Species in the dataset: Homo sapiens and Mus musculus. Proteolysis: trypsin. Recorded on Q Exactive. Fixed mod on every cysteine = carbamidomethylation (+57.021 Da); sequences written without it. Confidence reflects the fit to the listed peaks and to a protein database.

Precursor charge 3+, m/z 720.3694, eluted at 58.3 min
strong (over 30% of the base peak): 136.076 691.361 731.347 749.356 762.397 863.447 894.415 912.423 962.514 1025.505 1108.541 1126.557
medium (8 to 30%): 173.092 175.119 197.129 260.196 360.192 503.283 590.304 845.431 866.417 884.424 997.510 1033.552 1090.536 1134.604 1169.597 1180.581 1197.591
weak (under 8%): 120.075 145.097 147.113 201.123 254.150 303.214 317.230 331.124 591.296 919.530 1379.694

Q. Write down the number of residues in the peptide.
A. The peptide is 20 residues long.

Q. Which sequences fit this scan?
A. {"RGEFTGTYITAVTATSNEIK": "99%"}

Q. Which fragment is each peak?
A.
147.113 y1
260.196 y2
503.283 y4
691.361 y6
762.397 y7
863.447 y8
962.514 y9
1033.552 y10
1134.604 y11
749.356 b7
912.423 b8
1025.505 b9
1126.557 b10
1197.591 b11
845.431 y8-H2O
731.347 b7-H2O
894.415 b8-H2O
1108.541 b10-H2O
1379.694 b13-H2O
884.424 a8
997.510 a9
1169.597 a11
145.097 int. TA-CO
173.092 int. TA
201.123 int. VT
331.124 int. SNE
136.076 Y immonium

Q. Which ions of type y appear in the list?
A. y1, y2, y4, y6, y7, y8, y9, y10 and y11.